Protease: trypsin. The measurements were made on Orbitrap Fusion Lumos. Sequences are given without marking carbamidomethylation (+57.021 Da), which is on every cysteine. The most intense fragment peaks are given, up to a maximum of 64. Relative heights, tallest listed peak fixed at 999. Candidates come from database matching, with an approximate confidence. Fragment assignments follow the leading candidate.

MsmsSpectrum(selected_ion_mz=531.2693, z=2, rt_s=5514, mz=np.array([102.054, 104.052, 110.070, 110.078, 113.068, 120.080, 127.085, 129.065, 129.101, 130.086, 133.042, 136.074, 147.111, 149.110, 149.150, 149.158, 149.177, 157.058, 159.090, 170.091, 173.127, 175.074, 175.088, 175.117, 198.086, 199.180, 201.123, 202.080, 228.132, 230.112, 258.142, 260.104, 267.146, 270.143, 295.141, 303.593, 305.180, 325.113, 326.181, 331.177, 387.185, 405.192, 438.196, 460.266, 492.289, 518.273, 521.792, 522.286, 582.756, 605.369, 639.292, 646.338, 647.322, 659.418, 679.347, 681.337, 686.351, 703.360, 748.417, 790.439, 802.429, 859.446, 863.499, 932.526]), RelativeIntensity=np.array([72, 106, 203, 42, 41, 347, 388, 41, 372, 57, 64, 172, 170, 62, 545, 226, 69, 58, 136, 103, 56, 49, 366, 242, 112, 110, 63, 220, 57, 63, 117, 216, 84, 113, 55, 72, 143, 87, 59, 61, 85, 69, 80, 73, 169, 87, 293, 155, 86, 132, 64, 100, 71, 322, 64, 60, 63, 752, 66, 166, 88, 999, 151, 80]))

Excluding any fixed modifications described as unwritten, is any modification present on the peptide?
No, nothing to report.

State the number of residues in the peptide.
9 residues long.

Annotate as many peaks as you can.
  104.052 imm(M)
  159.090 imm(W)
  175.088 a2
  175.117 y1
  260.104 b3
  460.266 y3
  646.338 y4
  703.360 y5
  802.429 y6
  859.446 y7

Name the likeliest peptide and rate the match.
AMGVGWWVR, very high

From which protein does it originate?
DmX-like protein 1 (DMXL1, Q9Y485), residues 1605 to 1613.

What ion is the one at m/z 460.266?
The ion at m/z 460.266 is y3, corresponding to the last 3 residues (WVR), charge 1+.

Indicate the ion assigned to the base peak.
m/z 859.446 represents y7, namely the last 7 residues (GVGWWVR), charge 1+.

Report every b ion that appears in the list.
b3.